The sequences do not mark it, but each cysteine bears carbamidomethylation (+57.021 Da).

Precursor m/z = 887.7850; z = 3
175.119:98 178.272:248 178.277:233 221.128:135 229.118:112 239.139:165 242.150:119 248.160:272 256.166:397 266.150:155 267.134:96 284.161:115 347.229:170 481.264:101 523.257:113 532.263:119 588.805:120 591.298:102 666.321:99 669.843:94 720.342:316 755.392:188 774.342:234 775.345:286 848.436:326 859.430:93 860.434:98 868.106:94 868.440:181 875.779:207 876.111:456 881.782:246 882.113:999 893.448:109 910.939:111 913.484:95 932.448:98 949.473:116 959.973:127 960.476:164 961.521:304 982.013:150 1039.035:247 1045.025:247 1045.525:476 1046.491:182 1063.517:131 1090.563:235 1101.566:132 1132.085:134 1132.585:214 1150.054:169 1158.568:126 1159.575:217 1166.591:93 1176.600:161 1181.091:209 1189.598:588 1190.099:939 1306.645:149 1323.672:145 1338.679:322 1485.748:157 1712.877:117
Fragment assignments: -
Suggested sequence: unidentified
Neutral mass: 2660.333 Da

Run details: Proteolysis: trypsin. For these measurements the instrument was Orbitrap Fusion Lumos.